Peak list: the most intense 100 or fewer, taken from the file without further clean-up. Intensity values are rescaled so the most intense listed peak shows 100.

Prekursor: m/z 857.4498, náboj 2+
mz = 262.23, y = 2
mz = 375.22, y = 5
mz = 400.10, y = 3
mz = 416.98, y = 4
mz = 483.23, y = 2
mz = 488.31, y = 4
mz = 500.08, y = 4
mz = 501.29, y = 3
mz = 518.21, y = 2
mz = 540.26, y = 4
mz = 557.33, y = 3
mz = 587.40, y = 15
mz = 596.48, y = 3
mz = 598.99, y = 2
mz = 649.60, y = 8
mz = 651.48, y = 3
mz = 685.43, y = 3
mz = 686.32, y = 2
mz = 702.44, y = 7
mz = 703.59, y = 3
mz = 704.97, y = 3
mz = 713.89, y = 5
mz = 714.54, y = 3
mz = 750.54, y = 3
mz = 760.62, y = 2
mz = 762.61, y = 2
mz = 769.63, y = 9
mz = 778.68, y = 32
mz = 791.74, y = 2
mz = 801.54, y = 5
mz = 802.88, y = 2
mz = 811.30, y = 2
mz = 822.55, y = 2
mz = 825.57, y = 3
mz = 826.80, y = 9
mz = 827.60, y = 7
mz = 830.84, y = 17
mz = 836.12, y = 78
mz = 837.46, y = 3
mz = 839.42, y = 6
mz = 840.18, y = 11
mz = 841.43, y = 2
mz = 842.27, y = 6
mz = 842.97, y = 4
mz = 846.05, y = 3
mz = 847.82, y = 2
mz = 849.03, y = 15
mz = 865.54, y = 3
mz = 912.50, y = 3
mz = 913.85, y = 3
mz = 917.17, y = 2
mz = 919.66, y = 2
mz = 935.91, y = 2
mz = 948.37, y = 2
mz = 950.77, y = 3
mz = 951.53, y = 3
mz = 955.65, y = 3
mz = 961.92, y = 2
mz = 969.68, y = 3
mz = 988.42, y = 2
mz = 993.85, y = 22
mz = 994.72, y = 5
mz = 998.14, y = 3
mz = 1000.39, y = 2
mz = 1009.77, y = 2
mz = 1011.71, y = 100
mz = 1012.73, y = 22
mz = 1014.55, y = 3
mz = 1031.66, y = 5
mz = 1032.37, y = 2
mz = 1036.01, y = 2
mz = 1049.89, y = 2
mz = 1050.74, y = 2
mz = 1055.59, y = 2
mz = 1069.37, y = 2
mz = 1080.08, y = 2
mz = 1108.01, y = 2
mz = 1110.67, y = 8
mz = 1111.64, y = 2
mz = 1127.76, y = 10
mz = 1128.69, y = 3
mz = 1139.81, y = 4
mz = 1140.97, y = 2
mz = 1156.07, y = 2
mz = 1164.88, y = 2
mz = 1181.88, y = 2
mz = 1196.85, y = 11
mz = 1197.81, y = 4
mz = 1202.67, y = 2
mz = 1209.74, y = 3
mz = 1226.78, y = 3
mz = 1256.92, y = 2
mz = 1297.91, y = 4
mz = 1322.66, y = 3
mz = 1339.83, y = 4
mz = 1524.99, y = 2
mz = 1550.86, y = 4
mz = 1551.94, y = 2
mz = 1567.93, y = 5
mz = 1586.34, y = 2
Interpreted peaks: 262.23 = y2 +DK, 375.22 = y3 +L, 488.31 = y4 +I, 587.40 = y5 +V, 702.44 = y6 +D, 801.54 = y7 +V, 1011.71 = y9 +PL, 1139.81 = y10 +K, 1196.85 = y11 +G, 1297.91 = y12 +T, 649.60 = y12²⁺, 778.68 = y14²⁺ +EE, 518.21 = b4, 1127.76 = b10, 1226.78 = b11 +V, 1339.83 = b12 +I, 1567.93 = b14 +LD, 993.85 = y9-H2O, 769.63 = y14-H2O²⁺, 557.33 = b5-H2O, 1110.67 = b10-NH3, 1209.74 = b11-NH3, 1322.66 = b12-NH3, 1550.86 = b14-NH3, 703.59 = y6 13C, 1111.64 = b10-NH3 13C, 1128.69 = b10 13C, 1140.97 = y10 13C, 1197.81 = y11 13C, 1551.94 = b14-NH3 13C
Call: [Carbamyl]-DEETGKPLVDVILDK
Probability: 85%
Modified residues: carbamylation on the N-terminus; Elemental formula: C74H124N18O28; Calculated monoisotopic mass: 1712.8832 Da; Error: +1.1 ppm; Bonds covered: 12 of 14; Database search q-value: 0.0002; Protein: 6-phosphogluconate dehydrogenase, NADP(+)-dependent, decarboxylating (gndA, P80859); Residues: 242-256; Stretches of unproven order: P7-L8

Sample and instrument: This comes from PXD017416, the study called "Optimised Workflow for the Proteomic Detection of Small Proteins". Biological source: Bacillus subtilis subsp. subtilis str. 168. Conditions of this sample: strain: 168 trp+; material: cells; extract: Lys-C digest; method: LTQ Orbitrap Elite, CID. The peptide ions were fragmented by CID. Fragment masses are of low resolution, good to about 0.5 m/z.